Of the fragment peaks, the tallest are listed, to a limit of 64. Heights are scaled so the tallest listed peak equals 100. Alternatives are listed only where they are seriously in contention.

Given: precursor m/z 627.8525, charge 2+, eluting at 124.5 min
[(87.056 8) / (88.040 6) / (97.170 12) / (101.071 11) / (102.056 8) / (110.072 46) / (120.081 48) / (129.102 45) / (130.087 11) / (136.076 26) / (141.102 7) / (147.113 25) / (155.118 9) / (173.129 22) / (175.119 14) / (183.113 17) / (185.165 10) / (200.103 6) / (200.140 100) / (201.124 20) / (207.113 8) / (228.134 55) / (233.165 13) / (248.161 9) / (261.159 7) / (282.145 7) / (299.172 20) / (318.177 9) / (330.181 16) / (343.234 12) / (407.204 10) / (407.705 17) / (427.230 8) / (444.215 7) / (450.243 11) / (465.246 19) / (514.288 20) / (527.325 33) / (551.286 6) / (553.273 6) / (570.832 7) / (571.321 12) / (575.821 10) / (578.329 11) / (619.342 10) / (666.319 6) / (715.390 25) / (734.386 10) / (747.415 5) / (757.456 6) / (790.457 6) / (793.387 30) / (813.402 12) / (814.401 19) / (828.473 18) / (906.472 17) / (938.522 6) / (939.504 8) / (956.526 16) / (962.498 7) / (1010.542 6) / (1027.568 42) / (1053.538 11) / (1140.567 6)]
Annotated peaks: {"y1 +K": 147.113, "y2 +N": 261.159, "y3 +G": 318.177, "y4 +F": 465.246, "y5 +L": 578.329, "y6 +H": 715.390, "y7 +I": 828.473, "y8 +Q": 956.526, "y9 +A": 1027.568, "y9++": 514.288, "y10++ +L": 570.832, "b2 +NL": 228.134, "b3 +A": 299.172, "b4 +Q": 427.230, "b7 +IHL": 790.457, "y1-H2O": 129.102, "y1-NH3": 130.087, "y8-NH3": 939.504, "y9-NH3": 1010.542, "b3-NH3": 282.145, "b6-H2O++": 330.181, "a1": 87.056, "a2": 200.140, "precursor-NH3++": 619.342, "internal AQ": 200.103, "internal AQIH": 450.243, "immonium Q": 101.071, "immonium H": 110.072, "immonium F": 120.081}
Proposed peptides:
1) NLAQIHLFGNK, 99%
Precursor error: +1.9 ppm; Bonds covered: 10 of 10; Protein: Probable DNA mismatch repair protein Msh6 (Msh6, Q9VUM0); Protein positions: 661-671; Taxon: Drosophila melanogaster; Neutral mass: 1253.690 Da; Order not shown by the fragments: none

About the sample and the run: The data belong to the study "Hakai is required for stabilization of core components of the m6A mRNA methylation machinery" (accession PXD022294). The biological source of the sample is Drosophila melanogaster. Experimental condition: strain: S2R+; material: cells; genotype: control knockdown (lacZ dsRNA). Proteolysis was carried out with trypsin. The mass spectrometer used was Q Exactive Plus, with HCD as the fragmentation method.